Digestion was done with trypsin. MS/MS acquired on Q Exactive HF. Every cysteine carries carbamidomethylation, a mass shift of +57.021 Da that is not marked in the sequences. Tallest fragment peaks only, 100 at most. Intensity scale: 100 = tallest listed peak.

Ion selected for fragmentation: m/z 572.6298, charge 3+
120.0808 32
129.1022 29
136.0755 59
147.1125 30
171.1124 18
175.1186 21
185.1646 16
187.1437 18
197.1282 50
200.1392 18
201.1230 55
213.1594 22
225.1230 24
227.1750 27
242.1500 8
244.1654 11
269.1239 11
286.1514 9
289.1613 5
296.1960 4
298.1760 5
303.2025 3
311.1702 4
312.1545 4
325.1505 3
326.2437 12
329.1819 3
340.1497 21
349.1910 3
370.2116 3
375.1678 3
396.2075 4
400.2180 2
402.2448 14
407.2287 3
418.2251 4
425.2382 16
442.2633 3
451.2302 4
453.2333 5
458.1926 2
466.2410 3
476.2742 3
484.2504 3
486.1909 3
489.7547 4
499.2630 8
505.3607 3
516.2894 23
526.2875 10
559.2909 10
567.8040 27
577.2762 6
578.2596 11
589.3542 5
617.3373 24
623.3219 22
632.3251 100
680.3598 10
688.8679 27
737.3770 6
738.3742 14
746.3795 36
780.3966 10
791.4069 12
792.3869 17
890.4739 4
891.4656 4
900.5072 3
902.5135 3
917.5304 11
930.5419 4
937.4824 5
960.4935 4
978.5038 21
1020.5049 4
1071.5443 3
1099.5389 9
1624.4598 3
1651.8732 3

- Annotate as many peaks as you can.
  m/z 136.0755: imm. Y
m/z 175.1186: y1
m/z 197.1282: a2
m/z 225.1230: b2
m/z 286.1514: internal-ER
m/z 289.1613: y2
m/z 311.1702: internal-TNL-H2O
m/z 312.1545: a3
m/z 329.1819: internal-TNL
m/z 340.1497: b3
m/z 402.2448: y3
m/z 425.2382: a4
m/z 453.2333: b4
m/z 484.2504: internal-ERPT
m/z 489.7547: y8^2
m/z 499.2630: y4-NH3
m/z 516.2894: y4
m/z 559.2909: y9-NH3^2
m/z 567.8040: y9^2
m/z 617.3373: y5
m/z 623.3219: y10-H2O^2
m/z 632.3251: y10^2
m/z 680.3598: y11-NH3^2
m/z 688.8679: y11^2
m/z 737.3770: y12-H2O^2
m/z 738.3742: b6
m/z 746.3795: y12^2
m/z 780.3966: y6
m/z 960.4935: y8-H2O
m/z 978.5038: y8
m/z 1071.5443: a9
m/z 1099.5389: b9

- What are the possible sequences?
  [Gln->pyro-Glu]-QLDIERPTYTNLNR
Confidence in the match: firm, 99%

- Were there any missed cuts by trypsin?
  None were missed.

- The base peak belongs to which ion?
  Assignment for m/z 632.3251: y10^2, i.e. the last 10 residues (ERPTYTNLNR), charge 2+.